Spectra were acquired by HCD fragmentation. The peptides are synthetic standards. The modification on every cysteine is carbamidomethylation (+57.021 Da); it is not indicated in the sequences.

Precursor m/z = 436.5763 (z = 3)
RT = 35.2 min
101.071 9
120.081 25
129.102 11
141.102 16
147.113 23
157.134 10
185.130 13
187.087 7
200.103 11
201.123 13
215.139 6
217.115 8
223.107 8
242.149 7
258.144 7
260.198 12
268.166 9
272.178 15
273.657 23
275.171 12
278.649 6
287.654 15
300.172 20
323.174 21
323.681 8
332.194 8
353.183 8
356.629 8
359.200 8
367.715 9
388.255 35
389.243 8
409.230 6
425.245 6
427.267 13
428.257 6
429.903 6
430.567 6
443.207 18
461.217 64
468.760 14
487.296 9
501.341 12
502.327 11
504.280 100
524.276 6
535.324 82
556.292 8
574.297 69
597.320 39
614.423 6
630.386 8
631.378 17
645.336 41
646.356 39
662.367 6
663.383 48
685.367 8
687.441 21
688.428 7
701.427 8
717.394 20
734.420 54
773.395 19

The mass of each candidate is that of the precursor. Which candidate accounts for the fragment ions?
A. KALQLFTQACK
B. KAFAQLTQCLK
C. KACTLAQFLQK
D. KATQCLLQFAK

The peptide is KACTLAQFLQK (C).

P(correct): 0.99
Annotated peaks: Imm-Q (101.071), Imm-F (120.081), y1-H2O (129.102), y1 (147.113), internal LA-CO (157.134), internal LA (185.130), internal AQ (200.103), internal TL (215.139), internal LQ (242.149), y2-NH3 (258.144), y4(2+) (268.166), y2 (275.171), b5-H2O(2+) (278.649), b5(2+) (287.654), b6(2+) (323.174), y5-NH3(2+) (323.681), y5(2+) (332.194), y6-NH3(2+) (359.200), y6(2+) (367.715), y3 (388.255), parent-H2O(3+) (430.567), b4-H2O (443.207), b4 (461.217), y4 (535.324), b5-H2O (556.292), b5 (574.297), b6 (645.336), y5-NH3 (646.356), y5 (663.383), y6-NH3 (717.394), y6 (734.420), b7 (773.395)